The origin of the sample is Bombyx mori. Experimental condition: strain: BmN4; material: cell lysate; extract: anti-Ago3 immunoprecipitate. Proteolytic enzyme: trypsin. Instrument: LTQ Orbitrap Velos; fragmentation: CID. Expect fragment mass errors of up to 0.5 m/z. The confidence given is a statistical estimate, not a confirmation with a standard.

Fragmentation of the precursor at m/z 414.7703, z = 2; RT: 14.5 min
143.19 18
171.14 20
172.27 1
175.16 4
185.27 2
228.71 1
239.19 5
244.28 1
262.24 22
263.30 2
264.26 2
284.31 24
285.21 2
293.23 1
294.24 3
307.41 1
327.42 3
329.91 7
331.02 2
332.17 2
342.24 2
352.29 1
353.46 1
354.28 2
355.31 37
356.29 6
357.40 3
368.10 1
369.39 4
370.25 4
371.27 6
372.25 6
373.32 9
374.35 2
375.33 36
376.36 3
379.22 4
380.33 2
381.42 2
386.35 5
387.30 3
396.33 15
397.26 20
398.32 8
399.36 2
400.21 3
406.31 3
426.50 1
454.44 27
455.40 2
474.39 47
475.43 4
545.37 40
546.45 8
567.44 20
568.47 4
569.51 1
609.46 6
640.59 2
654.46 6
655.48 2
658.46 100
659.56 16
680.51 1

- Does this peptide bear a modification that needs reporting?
  No, none to report.

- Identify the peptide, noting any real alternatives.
  AVLAVLSR, 0.99

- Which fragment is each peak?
  a2+ at 143.19, b2+ at 171.14, y1+ at 175.16, y2+ at 262.24, b3+ at 284.31, y6++ at 329.91, b4+ at 355.31, b4+ iso1 at 356.29, y3+ at 375.33, y3+ iso1 at 376.36, b5+ at 454.44, b5+ iso1 at 455.40, y4+ at 474.39, y4+ iso1 at 475.43, y5+ at 545.37, y5+ iso1 at 546.45, b6+ at 567.44, b6+ iso1 at 568.47, b7+ at 654.46, b7+ iso1 at 655.48, y6+ at 658.46, y6+ iso1 at 659.56

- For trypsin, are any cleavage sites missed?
  No site was missed.

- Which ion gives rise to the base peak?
  mz=658.46; ion=y6+; description=the last 6 residues (LAVLSR), charge 1+